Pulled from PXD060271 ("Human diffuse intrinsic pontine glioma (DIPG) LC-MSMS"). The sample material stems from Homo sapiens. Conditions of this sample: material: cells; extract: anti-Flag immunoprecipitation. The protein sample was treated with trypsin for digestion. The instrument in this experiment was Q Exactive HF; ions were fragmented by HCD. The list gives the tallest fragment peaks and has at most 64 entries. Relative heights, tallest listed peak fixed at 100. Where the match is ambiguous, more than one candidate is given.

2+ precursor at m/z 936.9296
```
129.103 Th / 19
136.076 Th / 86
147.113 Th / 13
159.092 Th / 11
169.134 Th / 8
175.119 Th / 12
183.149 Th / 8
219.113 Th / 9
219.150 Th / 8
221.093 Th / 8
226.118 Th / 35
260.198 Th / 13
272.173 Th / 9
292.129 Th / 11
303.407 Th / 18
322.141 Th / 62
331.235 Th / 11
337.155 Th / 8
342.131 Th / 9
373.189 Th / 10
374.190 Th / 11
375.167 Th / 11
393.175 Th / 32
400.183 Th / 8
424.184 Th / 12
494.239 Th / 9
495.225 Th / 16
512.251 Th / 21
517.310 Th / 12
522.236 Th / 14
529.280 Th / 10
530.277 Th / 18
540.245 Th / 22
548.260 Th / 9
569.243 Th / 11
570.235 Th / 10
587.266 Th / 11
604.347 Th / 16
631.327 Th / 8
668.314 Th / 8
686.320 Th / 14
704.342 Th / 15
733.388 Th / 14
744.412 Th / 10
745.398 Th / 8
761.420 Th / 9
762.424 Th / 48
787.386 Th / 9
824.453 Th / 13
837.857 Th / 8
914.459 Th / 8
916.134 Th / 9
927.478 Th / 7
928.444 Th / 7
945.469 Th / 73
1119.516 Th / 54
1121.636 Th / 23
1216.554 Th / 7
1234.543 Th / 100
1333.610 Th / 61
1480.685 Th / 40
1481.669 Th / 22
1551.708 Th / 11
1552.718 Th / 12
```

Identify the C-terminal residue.
K (lysine).

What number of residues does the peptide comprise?
Number of residues: 16.

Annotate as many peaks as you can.
147.113 y1, 260.198 y2, 331.235 y3, 517.310 y4, 604.347 y5, 733.388 y6, 945.469 y8, 1119.516 y9, 1234.543 y10, 1333.610 y11, 1480.685 y12, 1551.708 y13, 322.141 b3, 393.175 b4, 540.245 b5, 129.103 y1-18, 928.444 y8-17, 375.167 b4-18, 522.236 b5-18, 512.251 a5, 219.113 internal-AF, 221.093 internal-GY, 292.129 internal-GYA, 342.131 internal-PDE, 136.076 imm Y, 159.092 imm W, 1552.718 y13 13C

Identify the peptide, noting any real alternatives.
TGYAFVDC[Propionamide]PDESWALK, 90%

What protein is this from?
Insulin-like growth factor 2 mRNA-binding protein 3 (IGF2BP3, O00425), residues 37 to 52.

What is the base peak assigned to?
The ion at m/z 1234.543 is y10, corresponding to the last 10 residues (DCPDESWALK), charge 1+.

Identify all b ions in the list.
b3, b4 and b5.